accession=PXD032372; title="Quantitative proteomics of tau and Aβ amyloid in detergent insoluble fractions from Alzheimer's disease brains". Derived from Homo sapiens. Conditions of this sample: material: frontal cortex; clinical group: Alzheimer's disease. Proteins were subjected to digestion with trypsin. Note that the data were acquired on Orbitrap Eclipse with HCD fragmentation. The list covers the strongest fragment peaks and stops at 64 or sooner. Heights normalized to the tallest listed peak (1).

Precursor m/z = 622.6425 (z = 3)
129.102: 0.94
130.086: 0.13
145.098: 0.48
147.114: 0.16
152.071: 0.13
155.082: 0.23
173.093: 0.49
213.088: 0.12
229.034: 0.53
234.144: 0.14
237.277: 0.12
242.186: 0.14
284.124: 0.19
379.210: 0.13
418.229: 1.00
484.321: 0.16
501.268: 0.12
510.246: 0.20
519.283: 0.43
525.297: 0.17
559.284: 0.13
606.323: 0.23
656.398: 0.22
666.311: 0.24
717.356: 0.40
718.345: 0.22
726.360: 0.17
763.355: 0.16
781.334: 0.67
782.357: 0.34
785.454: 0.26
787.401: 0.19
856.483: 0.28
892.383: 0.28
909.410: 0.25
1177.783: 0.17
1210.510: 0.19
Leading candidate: ATELKLEATQDM[Oxidation]TPSSK [99%]
Molecular formula: C77H132N20O31S
Calculated monoisotopic mass: 1864.9088 Da
Error: -1.7 ppm
Explained intensity: 73%
Bond coverage: 12 of 16
Species: Homo sapiens
Observed mass: 1864.906 Da
Peak annotations: y1 at 147.114, y2 at 234.144, y4 at 418.229, y5 at 519.283, y6 at 666.311, y7 at 781.334, y8 at 909.410, y11 at 1210.510, y13^2+ at 726.360, b2 at 173.093, b6 at 656.398, b7 at 785.454, b8 at 856.483, y1-H2O at 129.102, y1-NH3 at 130.086, y5-H2O at 501.268, y8-NH3 at 892.383, y13-H2O^2+ at 717.356, b2-H2O at 155.082, b3-H2O at 284.124, b5-H2O at 525.297, a2 at 145.098, LK internal at 242.186